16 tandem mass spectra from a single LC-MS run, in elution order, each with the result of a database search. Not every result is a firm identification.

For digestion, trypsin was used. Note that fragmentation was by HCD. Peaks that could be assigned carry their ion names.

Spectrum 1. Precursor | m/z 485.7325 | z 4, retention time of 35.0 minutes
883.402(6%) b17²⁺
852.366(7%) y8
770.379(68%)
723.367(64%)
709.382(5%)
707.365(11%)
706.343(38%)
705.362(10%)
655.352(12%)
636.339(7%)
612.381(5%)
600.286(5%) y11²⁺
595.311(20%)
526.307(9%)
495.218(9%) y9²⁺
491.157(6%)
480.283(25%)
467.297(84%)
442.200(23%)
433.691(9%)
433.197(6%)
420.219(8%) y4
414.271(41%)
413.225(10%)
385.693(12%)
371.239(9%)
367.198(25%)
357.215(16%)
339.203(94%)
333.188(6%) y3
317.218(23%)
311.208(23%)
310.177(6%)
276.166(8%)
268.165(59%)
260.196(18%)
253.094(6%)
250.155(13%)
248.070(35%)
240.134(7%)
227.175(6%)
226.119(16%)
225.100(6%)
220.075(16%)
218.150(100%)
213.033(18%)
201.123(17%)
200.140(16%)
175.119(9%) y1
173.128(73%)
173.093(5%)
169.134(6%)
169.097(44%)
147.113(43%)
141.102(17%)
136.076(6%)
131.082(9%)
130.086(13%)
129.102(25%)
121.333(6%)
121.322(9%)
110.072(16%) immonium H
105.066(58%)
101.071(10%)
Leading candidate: NTSHSITPIHDESTSASR
Estimated confidence: 90%
Modifications: none | Elemental formula: C78H126N26O32 | Explained intensity: 5% | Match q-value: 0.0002

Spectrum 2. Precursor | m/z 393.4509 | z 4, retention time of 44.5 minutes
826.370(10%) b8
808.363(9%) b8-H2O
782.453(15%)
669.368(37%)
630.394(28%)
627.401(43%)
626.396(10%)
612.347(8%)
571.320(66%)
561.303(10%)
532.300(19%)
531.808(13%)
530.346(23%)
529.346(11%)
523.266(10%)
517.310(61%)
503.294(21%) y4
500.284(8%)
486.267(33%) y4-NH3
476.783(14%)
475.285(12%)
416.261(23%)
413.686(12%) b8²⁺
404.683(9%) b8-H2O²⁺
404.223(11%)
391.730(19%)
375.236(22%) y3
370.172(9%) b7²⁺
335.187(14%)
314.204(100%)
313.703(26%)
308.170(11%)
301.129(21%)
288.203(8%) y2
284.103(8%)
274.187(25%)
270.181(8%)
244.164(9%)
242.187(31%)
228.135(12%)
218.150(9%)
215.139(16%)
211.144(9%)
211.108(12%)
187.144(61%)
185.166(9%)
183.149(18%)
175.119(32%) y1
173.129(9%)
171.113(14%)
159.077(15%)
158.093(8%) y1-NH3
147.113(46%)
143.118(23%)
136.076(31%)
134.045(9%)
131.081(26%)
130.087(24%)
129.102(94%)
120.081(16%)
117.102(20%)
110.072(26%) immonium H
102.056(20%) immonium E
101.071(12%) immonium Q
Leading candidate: KEHDSAASLEQSLR
Estimated confidence: 90%
Modifications: none | Elemental formula: C64H107N21O25 | Explained intensity: 16% | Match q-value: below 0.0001

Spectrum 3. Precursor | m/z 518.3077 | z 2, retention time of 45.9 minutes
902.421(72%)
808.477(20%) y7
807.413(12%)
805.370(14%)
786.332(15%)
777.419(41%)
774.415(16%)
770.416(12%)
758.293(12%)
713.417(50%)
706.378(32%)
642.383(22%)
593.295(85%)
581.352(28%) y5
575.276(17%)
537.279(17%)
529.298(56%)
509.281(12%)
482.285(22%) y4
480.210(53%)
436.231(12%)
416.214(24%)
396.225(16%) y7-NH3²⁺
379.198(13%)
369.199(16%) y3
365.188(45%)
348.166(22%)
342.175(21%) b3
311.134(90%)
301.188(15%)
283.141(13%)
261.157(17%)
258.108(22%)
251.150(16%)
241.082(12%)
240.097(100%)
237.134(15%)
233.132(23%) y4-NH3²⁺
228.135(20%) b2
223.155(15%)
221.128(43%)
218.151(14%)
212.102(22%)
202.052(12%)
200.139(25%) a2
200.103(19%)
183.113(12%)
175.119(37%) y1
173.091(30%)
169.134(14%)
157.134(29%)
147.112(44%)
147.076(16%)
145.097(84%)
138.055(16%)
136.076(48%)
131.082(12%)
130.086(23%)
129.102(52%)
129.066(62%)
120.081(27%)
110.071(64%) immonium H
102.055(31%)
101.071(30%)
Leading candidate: INNLVIGHR
Estimated confidence: 99%
Modifications: none | Elemental formula: C45H78N16O12 | Explained intensity: 15% | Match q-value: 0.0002
Likely also present: TAQVHIPTENEANK, charge 3, m/z 517.93; its peaks: y1 147.11, b2 173.09, y2 261.16, b5 537.28, y5 575.28, y7 805.37, y8 902.42

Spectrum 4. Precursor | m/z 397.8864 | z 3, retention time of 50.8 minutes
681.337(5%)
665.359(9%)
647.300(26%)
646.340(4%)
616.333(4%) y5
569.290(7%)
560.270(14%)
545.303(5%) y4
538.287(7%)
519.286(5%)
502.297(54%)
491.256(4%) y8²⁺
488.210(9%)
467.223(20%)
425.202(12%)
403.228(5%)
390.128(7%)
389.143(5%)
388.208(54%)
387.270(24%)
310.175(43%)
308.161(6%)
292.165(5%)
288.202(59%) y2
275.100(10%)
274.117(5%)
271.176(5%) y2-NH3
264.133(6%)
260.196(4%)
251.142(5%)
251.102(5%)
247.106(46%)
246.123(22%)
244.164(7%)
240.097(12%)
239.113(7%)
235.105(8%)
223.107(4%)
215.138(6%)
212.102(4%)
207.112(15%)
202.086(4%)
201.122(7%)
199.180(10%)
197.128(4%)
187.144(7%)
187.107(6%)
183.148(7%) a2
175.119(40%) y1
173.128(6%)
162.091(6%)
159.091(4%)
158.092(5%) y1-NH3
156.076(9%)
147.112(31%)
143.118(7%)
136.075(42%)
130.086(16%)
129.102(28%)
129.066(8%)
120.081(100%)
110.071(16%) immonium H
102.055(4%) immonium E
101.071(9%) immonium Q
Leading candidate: LPHEVAEQLR
Estimated confidence: 95%
Modifications: none | Elemental formula: C52H86N16O16 | Explained intensity: 17% | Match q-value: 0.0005

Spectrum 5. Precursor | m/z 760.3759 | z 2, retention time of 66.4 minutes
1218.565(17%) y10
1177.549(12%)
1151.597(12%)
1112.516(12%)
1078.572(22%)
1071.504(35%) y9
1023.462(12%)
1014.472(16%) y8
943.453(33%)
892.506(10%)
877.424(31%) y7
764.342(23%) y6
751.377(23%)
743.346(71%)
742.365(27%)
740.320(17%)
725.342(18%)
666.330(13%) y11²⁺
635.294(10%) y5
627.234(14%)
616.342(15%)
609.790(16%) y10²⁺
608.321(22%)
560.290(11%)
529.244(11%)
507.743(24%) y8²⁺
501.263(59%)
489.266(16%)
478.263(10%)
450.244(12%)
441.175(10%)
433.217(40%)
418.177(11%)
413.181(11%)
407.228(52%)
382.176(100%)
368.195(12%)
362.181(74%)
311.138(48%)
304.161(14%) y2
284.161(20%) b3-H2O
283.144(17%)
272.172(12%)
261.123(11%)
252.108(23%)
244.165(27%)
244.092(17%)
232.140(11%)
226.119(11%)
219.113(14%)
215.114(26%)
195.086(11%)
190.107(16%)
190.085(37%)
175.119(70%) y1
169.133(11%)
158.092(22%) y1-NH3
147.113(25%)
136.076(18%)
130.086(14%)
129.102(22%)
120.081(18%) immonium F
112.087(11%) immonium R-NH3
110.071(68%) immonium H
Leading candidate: STLFGHLETTEER
Estimated confidence: 99%
Modifications: none | Elemental formula: C65H102N18O24 | Explained intensity: 27% | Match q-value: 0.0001

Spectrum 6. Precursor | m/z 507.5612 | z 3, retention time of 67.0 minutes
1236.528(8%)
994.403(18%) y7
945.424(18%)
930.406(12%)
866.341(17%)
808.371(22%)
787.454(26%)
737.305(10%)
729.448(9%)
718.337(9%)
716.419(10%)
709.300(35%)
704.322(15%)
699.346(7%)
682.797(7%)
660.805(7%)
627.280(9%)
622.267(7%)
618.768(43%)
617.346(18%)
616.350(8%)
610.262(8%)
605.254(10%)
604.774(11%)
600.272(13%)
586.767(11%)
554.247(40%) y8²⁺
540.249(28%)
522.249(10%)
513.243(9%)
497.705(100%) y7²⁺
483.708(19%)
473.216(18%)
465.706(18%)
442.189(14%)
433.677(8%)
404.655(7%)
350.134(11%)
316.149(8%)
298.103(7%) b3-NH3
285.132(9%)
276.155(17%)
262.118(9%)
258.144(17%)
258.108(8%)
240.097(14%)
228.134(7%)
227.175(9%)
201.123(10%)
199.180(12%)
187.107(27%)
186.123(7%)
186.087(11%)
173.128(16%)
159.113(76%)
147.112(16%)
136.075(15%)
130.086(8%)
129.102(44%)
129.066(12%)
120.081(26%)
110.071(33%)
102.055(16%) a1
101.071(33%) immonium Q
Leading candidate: EGQVLC[Carbamidomethyl]C[Carbamidomethyl]ELC[Carbamidomethyl]PR
Estimated confidence: 35%
Alternative assignments: EEEEEENKLEDK (confidence 10%); anything else (confidence 55%)
Likely also present: LSDFLHVSSGSDEK, charge 3, m/z 507.58; its peaks: y1 147.11, b2 201.12, y2 276.16, b3 316.15, y6 622.27, y7 709.30, y8 808.37, y9 945.42

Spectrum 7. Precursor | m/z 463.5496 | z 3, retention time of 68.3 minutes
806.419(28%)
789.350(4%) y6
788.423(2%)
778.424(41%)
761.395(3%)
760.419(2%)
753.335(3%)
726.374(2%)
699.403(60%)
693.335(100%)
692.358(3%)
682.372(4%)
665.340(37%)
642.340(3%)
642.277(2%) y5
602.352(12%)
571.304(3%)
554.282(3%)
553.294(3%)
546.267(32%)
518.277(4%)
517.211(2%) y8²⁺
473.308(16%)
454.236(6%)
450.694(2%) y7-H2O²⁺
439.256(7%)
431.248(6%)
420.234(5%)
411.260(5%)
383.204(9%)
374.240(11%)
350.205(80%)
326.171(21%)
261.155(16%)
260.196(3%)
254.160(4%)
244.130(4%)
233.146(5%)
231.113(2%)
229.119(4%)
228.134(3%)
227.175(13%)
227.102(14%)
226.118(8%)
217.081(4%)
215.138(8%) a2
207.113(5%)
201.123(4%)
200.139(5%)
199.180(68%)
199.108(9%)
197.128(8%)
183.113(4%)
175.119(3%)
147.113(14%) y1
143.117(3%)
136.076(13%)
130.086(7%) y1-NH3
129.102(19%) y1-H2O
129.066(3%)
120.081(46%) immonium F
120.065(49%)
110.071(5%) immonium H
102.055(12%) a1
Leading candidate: EILDEFDENHK
Estimated confidence: 85%
Alternative assignments: anything else (confidence 15%)
Modifications: none | Elemental formula: C60H89N15O23 | Explained intensity: 14% | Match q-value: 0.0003

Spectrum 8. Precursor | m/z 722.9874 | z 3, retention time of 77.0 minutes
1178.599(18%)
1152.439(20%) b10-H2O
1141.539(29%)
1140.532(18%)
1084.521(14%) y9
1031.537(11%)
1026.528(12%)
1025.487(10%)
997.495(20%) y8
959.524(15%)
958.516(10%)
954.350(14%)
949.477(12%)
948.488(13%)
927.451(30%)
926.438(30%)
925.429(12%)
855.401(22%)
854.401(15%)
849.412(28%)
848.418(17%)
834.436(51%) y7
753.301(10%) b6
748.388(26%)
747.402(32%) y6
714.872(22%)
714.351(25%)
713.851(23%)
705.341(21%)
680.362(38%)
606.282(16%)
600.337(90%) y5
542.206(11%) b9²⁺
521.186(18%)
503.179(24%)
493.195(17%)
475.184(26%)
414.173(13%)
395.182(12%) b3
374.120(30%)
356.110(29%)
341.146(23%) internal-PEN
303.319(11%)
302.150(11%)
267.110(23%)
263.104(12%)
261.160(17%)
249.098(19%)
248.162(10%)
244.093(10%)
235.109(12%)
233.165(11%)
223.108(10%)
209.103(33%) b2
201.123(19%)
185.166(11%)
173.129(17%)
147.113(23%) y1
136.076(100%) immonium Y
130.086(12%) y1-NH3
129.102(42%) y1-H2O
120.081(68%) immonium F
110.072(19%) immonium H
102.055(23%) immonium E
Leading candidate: AHWNDESNESYSFPENIK
Estimated confidence: 99%
Modifications: none | Elemental formula: C95H131N25O34 | Explained intensity: 42% | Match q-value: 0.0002

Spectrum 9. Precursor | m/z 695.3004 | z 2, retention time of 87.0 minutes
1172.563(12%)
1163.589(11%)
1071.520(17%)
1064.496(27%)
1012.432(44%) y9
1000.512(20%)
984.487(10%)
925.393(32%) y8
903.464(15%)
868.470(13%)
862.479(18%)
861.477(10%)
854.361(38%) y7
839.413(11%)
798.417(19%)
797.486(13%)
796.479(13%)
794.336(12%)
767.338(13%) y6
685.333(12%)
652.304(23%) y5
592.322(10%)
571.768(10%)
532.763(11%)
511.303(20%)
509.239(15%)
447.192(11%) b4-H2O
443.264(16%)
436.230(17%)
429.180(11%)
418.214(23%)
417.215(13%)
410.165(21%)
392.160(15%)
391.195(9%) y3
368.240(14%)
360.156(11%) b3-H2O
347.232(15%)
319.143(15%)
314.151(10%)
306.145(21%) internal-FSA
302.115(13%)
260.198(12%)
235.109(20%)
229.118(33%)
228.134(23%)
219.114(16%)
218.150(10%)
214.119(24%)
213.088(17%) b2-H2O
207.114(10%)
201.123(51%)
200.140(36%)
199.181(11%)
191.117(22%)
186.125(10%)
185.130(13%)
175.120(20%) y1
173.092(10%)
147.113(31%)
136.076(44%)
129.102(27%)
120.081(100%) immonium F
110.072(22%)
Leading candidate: [Acetyl]-STFSASDFNSER
Estimated confidence: 99%
Modifications: acetylation on the N-terminus | Elemental formula: C58H84N16O24 | Explained intensity: 27% | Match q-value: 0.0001

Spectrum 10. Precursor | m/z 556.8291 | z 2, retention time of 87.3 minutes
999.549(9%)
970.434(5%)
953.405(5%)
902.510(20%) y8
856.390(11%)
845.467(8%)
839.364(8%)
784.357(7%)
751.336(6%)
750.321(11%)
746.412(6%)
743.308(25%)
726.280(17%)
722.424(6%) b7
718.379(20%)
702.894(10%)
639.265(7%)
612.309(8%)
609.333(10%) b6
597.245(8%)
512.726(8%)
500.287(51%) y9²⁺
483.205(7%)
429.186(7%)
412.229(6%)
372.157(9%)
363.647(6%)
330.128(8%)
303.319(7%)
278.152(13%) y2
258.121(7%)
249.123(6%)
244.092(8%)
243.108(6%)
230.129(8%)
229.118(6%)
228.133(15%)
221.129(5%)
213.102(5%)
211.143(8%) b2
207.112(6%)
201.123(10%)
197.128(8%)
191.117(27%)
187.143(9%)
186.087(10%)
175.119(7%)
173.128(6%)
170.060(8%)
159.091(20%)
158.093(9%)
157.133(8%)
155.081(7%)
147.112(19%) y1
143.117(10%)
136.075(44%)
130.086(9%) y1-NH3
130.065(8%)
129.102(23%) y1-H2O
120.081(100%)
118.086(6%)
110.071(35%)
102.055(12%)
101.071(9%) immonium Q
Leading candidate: IPGVNQLIMK
Estimated confidence: 99%
Modifications: none | Elemental formula: C50H89N13O13S | Explained intensity: 21% | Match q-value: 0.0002

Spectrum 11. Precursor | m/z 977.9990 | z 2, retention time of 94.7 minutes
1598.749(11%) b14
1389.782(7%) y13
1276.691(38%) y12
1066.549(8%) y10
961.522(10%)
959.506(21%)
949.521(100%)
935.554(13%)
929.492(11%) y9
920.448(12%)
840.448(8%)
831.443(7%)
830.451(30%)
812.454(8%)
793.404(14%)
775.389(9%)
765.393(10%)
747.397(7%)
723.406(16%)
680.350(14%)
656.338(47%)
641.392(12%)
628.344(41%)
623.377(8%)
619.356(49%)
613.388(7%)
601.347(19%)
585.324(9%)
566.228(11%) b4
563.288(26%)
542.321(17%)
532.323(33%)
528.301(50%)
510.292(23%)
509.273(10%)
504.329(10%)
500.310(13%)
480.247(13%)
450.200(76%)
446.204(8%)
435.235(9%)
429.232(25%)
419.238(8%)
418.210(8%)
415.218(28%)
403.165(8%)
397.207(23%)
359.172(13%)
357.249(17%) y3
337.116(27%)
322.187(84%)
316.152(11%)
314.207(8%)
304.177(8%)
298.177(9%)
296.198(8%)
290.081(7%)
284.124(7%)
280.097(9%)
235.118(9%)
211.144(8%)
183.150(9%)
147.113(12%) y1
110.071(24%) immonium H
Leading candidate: YLC[Carbamidomethyl]ELPIHGAITDDPIK
Estimated confidence: 90%
Modifications: carbamidomethylation on C3 | Elemental formula: C88H139N21O27S | Explained intensity: 11% | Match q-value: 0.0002

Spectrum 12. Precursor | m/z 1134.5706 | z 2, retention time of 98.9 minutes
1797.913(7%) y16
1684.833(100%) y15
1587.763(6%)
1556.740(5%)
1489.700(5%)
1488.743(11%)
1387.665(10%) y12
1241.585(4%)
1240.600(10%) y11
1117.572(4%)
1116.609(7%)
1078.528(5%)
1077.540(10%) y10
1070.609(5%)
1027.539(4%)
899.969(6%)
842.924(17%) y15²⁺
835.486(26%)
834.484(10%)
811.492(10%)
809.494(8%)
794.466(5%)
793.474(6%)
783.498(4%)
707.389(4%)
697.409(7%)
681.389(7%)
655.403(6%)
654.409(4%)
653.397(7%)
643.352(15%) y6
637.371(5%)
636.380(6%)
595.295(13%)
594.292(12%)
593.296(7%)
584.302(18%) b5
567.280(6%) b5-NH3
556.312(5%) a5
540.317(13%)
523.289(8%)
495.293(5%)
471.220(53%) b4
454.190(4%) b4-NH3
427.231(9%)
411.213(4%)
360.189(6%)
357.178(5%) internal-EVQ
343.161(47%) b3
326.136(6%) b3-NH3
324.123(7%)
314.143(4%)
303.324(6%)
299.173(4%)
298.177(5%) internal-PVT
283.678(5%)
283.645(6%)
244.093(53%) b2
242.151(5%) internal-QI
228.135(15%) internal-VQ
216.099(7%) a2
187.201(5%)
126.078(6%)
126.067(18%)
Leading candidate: NEVQIPVTFYGYVDRPEGGK
Estimated confidence: 90%
Modifications: none | Elemental formula: C103H154N26O32 | Explained intensity: 56% | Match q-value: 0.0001

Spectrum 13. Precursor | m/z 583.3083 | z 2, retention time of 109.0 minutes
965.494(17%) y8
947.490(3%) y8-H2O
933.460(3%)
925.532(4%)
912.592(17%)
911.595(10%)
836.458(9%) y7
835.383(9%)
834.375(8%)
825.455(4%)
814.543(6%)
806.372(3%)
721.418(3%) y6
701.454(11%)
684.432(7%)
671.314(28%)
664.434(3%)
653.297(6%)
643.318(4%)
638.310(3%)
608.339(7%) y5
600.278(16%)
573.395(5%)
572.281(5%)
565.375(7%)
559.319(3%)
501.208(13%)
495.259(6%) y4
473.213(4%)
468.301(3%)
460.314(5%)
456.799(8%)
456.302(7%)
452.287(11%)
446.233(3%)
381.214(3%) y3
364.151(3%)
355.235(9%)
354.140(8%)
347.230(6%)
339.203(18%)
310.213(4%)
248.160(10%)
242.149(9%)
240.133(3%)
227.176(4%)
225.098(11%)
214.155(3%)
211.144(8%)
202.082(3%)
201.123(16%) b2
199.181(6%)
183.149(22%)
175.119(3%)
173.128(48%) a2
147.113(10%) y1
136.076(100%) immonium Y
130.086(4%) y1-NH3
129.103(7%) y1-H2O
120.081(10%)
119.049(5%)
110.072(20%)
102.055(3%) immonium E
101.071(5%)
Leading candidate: SLEDILNAYK
Estimated confidence: 99%
Modifications: none | Elemental formula: C52H84N12O18 | Explained intensity: 38% | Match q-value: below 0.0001

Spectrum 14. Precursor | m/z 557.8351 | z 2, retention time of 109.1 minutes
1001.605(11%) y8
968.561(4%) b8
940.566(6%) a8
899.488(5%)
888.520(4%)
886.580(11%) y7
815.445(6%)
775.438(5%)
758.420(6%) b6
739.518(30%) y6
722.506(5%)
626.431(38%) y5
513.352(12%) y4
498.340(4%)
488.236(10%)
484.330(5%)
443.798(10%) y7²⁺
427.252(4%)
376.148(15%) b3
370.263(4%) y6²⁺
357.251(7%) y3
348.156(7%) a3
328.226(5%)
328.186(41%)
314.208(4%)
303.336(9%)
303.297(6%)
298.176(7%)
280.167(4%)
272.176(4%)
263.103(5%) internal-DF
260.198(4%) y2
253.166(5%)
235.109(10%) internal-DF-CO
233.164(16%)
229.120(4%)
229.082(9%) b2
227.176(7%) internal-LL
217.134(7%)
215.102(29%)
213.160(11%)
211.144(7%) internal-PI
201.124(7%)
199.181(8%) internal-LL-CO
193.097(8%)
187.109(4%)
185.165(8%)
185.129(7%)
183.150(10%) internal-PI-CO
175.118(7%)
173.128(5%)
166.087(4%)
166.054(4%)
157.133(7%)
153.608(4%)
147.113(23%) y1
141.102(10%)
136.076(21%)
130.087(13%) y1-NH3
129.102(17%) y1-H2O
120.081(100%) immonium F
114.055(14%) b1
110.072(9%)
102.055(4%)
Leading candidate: [Acetyl]-ADFLLRPIK
Estimated confidence: 99%
Modifications: acetylation on the N-terminus | Elemental formula: C53H87N13O13 | Explained intensity: 56% | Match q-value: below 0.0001

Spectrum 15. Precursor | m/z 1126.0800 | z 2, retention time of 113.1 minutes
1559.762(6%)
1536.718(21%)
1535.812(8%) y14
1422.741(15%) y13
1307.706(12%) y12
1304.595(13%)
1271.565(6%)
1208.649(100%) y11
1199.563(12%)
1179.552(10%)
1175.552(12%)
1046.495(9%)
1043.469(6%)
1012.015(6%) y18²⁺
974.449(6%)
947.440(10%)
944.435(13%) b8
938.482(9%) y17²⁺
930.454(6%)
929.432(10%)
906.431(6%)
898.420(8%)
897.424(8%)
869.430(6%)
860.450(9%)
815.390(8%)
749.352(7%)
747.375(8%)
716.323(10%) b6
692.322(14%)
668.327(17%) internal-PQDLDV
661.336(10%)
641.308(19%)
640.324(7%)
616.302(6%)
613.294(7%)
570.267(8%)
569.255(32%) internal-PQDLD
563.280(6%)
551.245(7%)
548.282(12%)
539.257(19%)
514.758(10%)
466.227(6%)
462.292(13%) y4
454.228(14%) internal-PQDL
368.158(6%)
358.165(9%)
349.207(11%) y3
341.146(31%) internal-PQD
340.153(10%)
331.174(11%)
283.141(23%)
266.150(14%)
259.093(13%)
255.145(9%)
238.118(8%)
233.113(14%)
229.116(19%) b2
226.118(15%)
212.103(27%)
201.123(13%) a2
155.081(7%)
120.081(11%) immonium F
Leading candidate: VEFPQDLDVPQYSTAVITTK
Estimated confidence: 90%
Modifications: none | Elemental formula: C102H159N23O34 | Explained intensity: 41% | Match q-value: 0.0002

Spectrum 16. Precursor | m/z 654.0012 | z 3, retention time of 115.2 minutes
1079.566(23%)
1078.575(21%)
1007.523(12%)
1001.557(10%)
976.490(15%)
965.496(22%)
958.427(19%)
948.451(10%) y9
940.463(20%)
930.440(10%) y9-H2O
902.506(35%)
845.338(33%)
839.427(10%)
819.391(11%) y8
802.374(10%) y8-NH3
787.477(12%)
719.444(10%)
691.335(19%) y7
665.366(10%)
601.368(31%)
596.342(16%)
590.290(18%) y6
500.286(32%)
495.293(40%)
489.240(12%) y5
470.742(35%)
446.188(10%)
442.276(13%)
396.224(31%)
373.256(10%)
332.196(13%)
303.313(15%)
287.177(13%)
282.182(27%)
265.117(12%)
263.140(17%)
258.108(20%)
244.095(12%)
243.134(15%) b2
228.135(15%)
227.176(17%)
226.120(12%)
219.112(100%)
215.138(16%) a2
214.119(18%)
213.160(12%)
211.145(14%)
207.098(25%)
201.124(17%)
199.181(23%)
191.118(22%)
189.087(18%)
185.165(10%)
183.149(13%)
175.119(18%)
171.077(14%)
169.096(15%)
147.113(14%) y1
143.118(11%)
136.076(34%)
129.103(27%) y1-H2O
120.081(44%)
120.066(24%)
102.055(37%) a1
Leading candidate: ELESIDVLLEQTTGGNNK
Estimated confidence: 90%
Modifications: none | Elemental formula: C82H138N22O33 | Explained intensity: 16% | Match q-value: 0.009